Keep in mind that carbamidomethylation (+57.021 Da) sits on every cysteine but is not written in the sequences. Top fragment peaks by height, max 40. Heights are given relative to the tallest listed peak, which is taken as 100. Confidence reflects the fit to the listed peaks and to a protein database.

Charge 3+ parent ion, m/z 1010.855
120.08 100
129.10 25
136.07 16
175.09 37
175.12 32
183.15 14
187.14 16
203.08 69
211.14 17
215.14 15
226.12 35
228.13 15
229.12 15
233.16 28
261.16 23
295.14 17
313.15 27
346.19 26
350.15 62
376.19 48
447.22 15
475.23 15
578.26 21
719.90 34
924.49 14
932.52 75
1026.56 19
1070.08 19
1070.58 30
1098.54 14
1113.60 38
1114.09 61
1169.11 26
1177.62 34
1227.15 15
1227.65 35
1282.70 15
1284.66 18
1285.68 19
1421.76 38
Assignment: MAFLDVQSSSTPQSLPLLLFSHREGGGR - 90%
Mods: none
Formula: C133H212N38O41S
Matched intensity: 85%
Bonds covered: 13 of 27
Order taken from the database: M1-A2, S10-T11, P12-L15, P16-R23
Annotated peaks:
120.08 immonium F
175.09 a2+
175.12 y1+
183.15 LP-CO internal
203.08 b2+
211.14 LP internal
226.12 PQ internal
228.13 VQ internal
229.12 LD internal
233.16 FL-CO internal
261.16 FL internal
295.14 PQS-H2O internal
313.15 PQS internal
346.19 y4+
350.15 b3+
376.19 y7-NH3++
447.22 AFLD internal
475.23 y5+
578.26 b5+
719.90 y13++
932.52 y17++
1026.56 y19++
1070.08 y20++
1070.58 y20++ 13C
1098.54 y10-NH3+
1113.60 y21++
1169.11 y22-NH3++
1177.62 y22++
1227.15 y23++
1227.65 y23++ 13C
1284.66 y24++
1421.76 y13-NH3+

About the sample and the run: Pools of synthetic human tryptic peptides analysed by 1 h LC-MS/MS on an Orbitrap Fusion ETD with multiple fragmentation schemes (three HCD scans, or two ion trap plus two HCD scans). The sample: run type: standard. Precursor fragmentation: HCD. Material: synthetic peptides.